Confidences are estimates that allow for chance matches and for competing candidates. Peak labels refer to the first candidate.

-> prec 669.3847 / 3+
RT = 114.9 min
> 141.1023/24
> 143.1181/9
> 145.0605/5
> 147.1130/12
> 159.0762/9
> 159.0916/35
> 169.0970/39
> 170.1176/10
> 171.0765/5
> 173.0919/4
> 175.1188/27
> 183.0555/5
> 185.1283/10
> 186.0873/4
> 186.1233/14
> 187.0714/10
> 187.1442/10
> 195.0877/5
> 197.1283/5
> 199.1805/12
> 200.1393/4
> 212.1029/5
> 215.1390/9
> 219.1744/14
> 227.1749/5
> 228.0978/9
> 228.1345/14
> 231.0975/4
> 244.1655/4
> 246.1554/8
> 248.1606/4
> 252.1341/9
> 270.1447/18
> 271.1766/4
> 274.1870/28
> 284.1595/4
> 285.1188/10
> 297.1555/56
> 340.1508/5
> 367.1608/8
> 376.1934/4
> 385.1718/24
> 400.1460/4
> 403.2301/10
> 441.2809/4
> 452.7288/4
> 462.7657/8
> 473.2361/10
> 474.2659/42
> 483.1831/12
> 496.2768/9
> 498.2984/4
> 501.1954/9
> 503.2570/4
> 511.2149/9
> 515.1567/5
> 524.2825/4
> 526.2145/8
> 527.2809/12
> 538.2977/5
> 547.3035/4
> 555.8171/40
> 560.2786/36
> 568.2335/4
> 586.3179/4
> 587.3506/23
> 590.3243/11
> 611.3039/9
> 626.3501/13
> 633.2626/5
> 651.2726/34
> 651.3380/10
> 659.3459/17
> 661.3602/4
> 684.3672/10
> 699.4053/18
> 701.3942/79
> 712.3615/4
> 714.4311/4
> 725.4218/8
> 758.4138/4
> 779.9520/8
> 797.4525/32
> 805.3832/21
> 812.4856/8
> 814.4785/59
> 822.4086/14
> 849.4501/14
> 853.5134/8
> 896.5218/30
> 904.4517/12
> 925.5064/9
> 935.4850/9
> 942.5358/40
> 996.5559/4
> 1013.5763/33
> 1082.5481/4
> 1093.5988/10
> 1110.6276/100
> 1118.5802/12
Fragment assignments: {"175.1188": "y(1)", "274.1870": "y(2)", "403.2301": "y(3)", "474.2659": "y(4)", "587.3506": "y(5)", "701.3942": "y(6)", "814.4785": "y(7)", "942.5358": "y(8)", "1013.5763": "y(9)", "1110.6276": "y(10)", "555.8171": "y(10)^2", "271.1766": "b(2)", "441.2809": "b(4)", "797.4525": "b(8)", "896.5218": "b(9)", "684.3672": "y(6)-NH3", "925.5064": "y(8)-NH3", "462.7657": "y(8)-H2O^2", "996.5559": "y(9)-NH3", "1093.5988": "y(10)-NH3", "547.3035": "y(10)-NH3^2", "538.2977": "b(5)-H2O", "270.1447": "b(5)-NH3^2", "141.1023": "internal PA-CO", "159.0762": "internal AD-CO", "169.0970": "internal PA", "185.1283": "internal IA", "187.0714": "internal AD", "197.1283": "internal VP", "200.1393": "internal IN-CO", "228.1345": "internal IN", "297.1555": "internal PAQ", "524.2825": "internal PAQIN"}
Best hit: K(carb)VVADIAGVPAQINIAEVR
Confidence: 90%
PTMs: carbamylation on K1 | Backbone bonds with an ion: 13 of 18 | Measured neutral mass: 2005.132 Da | Residues the ladder does not order: K1-V2, V3-A4, D5-G8

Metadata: The sample was digested using trypsin. Instrument: Q Exactive HF (fragmentation by HCD).